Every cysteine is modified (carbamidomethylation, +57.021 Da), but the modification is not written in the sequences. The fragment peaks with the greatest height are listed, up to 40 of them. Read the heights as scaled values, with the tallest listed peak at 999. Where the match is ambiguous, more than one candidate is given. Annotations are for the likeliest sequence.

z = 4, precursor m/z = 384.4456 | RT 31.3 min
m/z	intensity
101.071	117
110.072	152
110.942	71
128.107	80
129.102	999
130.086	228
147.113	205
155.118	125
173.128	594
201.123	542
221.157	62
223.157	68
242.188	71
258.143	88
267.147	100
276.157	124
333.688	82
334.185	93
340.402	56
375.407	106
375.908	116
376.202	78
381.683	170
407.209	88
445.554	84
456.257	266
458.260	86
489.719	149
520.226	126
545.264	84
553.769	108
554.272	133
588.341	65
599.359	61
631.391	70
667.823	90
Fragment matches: y1 +K at 147.113 | y2 +E at 276.157 | y4 +DE at 520.226 | y6(2+) +NK at 381.683 | y8(2+) +TD at 489.719 | y9(2+) +K at 553.769 | y10(3+) +I at 407.209 | y11(2+) +D at 667.823 | y11(3+) at 445.554 | b2 +TV at 201.123 | y1-18 at 129.102 | y1-17 at 130.086 | y2-18 at 258.143 | y9-17(2+) at 545.264 | a2 at 173.128 | int(IK) at 242.188 | int(DIKT) at 458.260 | y9(2+) iso1 at 554.272
Assignment: TVDIKTDNKDEEK - 99%
Formula: C63H107N17O27
Calculated monoisotopic mass: 1533.7522 Da
Error: +0.7 ppm
Explained intensity: 69%
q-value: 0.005
Precursor neutral mass: 1533.753 Da
Residues the ladder does not order: T1-V2, T6-D7, N8-K9, D10-E11

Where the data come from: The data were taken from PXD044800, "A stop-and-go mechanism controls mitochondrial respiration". The sample analysed here came from Saccharomyces cerevisiae. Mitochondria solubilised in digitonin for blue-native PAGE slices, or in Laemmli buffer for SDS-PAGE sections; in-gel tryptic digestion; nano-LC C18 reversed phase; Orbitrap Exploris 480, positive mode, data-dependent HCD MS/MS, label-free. Recorded for this sample: material: mitochondria. Enzyme used for proteolysis: trypsin. These spectra were measured on Orbitrap Exploris 480.